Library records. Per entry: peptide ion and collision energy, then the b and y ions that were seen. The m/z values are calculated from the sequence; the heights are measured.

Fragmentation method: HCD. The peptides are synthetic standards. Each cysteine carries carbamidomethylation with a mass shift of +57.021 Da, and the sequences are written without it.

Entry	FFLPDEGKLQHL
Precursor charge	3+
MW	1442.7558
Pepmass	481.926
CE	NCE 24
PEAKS
- '132.102' '4' [y1]
- '269.161' '4' [y2]
- '295.144' '35' [b2]
- '348.214' '3' [y6++]
- '397.219' '1' [y3]
- '408.228' '6' [b3]
- '412.735' '3' [y7++]
- '470.248' '3' [y8++]
- '518.775' '100' [y9++]
- '575.317' '83' [y10++]
- '648.851' '15' [y11++]
- '695.420' '3' [y6]
- '824.462' '2' [y7]
- '939.489' '2' [y8]
- '1036.542' '5' [y9]

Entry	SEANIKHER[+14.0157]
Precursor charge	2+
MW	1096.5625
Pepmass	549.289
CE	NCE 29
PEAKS
- '189.135' '26' [y1]
- '217.082' '44' [b2]
- '288.119' '17' [b3]
- '318.177' '6' [y2]
- '348.711' '7' [y5++]
- '402.162' '33' [b4]
- '405.733' '21' [y6++]
- '441.251' '100' [y7++]
- '455.236' '69' [y3]
- '515.246' '18' [b5]
- '583.331' '80' [y4]
- '696.415' '27' [y5]
- '810.458' '20' [y6]
- '881.495' '37' [y7]
- '909.442' '8' [b8]

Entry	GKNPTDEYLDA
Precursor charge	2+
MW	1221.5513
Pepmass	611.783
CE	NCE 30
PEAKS
- '186.124' '36' [b2]
- '205.082' '100' [y2]
- '300.167' '19' [b3]
- '318.166' '11' [y3]
- '371.672' '3' [b7++]
- '397.219' '1' [b4]
- '453.204' '7' [b8++]
- '481.229' '5' [y4]
- '498.267' '8' [b5]
- '509.746' '4' [b9++]
- '613.294' '12' [b6]
- '742.337' '25' [b7]
- '905.400' '49' [b8]
- '923.399' '5' [y8]
- '1018.484' '24' [b9]
- '1133.511' '6' [b10]

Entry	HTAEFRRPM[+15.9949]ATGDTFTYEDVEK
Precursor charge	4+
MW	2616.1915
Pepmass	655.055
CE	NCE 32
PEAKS
- '147.113' '25' [y1]
- '239.114' '10' [b2]
- '276.155' '21' [y2]
- '375.224' '21' [y3]
- '391.682' '8' [y6++]
- '439.194' '8' [b4]
- '442.206' '7' [y7++]
- '490.251' '39' [y4]
- '496.233' '21' [b13+++]
- '529.916' '16' [b14+++]
- '578.939' '3' [b15+++]
- '607.298' '8' [b10++]
- '612.621' '6' [b16+++]
- '619.293' '58' [y5]
- '686.333' '4' [b12++]
- '727.009' '7' [y18+++]
- '743.846' '100' [b13++]
- '782.357' '82' [y6]
- '793.702' '3' [y20+++]
- '794.370' '90' [b14++]
- '827.385' '8' [y21+++]
- '867.904' '42' [b15++]
- '883.404' '84' [y7]
- '898.464' '4' [b7]
- '918.428' '15' [b16++]
- '999.960' '3' [b17++]
- '1030.473' '8' [y8]
- '1121.995' '3' [b19++]

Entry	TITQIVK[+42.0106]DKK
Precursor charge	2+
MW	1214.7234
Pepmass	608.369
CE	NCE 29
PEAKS
- '147.113' '8' [y1]
- '215.139' '43' [b2]
- '275.208' '22' [y2]
- '316.187' '10' [b3]
- '390.235' '8' [y3]
- '444.245' '9' [b4]
- '450.779' '6' [y7++]
- '501.303' '100' [y8++]
- '557.329' '7' [b5]
- '557.845' '10' [y9++]
- '560.340' '17' [y4]
- '656.398' '2' [b6]
- '659.409' '38' [y5]
- '772.493' '40' [y6]
- '826.503' '2' [b7]
- '900.551' '23' [y7]
- '941.530' '3' [b8]
- '1001.599' '97' [y8]

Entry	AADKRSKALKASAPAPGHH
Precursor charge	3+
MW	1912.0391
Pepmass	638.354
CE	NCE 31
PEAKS
- '143.081' '1' [b2]
- '156.077' '66' [y1]
- '293.136' '5' [y2]
- '308.154' '5' [y6++]
- '350.157' '2' [y3]
- '379.219' '2' [b7++]
- '414.738' '2' [b8++]
- '447.210' '48' [y4]
- '471.280' '18' [b9++]
- '486.754' '6' [y10++]
- '518.247' '3' [y5]
- '535.327' '49' [b10++]
- '542.305' '1' [b5]
- '543.296' '1' [y11++]
- '570.846' '45' [b11++]
- '614.362' '22' [b12++]
- '615.300' '72' [y6]
- '649.881' '100' [b13++]
- '686.337' '11' [y7]
- '698.407' '3' [b14++]
- '733.926' '20' [b15++]
- '757.432' '4' [b7]
- '773.369' '25' [y8]
- '782.452' '3' [b16++]
- '810.963' '14' [b17++]
- '828.469' '6' [b8]
- '844.406' '27' [y9]
- '879.492' '52' [b18++]
- '941.553' '13' [b9]
- '972.501' '3' [y10]
- '1069.648' '3' [b10]
- '1298.754' '2' [b13]

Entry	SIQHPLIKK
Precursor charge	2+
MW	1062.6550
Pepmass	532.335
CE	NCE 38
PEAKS
- '147.113' '86' [y1]
- '201.123' '35' [b2]
- '275.208' '53' [y2]
- '329.182' '22' [b3]
- '368.247' '4' [y6++]
- '388.292' '20' [y3]
- '466.241' '39' [b4]
- '501.376' '12' [y4]
- '563.294' '14' [b5]
- '598.429' '100' [y5]
- '676.378' '37' [b6]
- '735.488' '27' [y6]
- '789.462' '10' [b7]
- '863.546' '18' [y7]

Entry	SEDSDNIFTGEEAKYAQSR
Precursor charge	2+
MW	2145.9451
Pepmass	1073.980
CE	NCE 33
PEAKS
- '175.119' '8' [y1]
- '217.082' '12' [b2]
- '262.151' '11' [y2]
- '332.109' '12' [b3]
- '390.210' '14' [y3]
- '419.141' '7' [b4]
- '461.247' '30' [y4]
- '534.168' '14' [b5]
- '569.778' '3' [y10++]
- '620.302' '7' [y11++]
- '624.310' '43' [y5]
- '648.211' '24' [b6]
- '693.836' '15' [y12++]
- '750.378' '7' [y13++]
- '752.405' '19' [y6]
- '761.295' '30' [b7]
- '807.400' '19' [y14++]
- '823.442' '25' [y7]
- '864.913' '4' [y15++]
- '908.429' '17' [y16++]
- '952.485' '24' [y8]
- '965.943' '10' [y17++]
- '1009.411' '2' [b9]
- '1081.527' '14' [y9]
- '1138.549' '71' [y10]
- '1239.596' '76' [y11]
- '1386.665' '100' [y12]
- '1499.749' '9' [y13]
- '1613.792' '3' [y14]

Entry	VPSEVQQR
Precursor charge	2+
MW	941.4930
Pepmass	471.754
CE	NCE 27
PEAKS
- '175.119' '1' [y1]
- '197.128' '6' [b2]
- '303.178' '1' [y2]
- '413.203' '5' [b4]
- '422.220' '100' [y7++]
- '431.236' '5' [y3]
- '530.305' '5' [y4]
- '659.347' '6' [y5]
- '746.379' '24' [y6]
- '843.432' '9' [y7]

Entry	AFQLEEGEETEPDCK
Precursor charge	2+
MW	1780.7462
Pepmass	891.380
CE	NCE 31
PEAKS
- '147.113' '3' [y1]
- '219.113' '17' [b2]
- '307.143' '40' [y2]
- '347.171' '38' [b3]
- '422.170' '6' [y3]
- '460.255' '7' [b4]
- '519.223' '100' [y4]
- '589.298' '4' [b5]
- '648.266' '7' [y5]
- '718.341' '2' [b6]
- '749.313' '13' [y6]
- '878.356' '9' [y7]
- '904.405' '1' [b8]
- '1007.399' '4' [y8]
- '1064.420' '25' [y9]
- '1193.463' '20' [y10]
- '1322.505' '20' [y11]
- '1435.589' '15' [y12]

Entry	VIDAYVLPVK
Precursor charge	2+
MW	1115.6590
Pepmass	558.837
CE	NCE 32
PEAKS
- '147.113' '10' [y1]
- '213.160' '30' [b2]
- '246.181' '3' [y2]
- '328.187' '20' [b3]
- '343.234' '100' [y3]
- '399.224' '5' [b4]
- '456.318' '25' [y4]
- '555.386' '11' [y5]
- '562.287' '8' [b5]
- '718.450' '14' [y6]
- '789.487' '15' [y7]
- '904.514' '68' [y8]
- '1017.598' '7' [y9]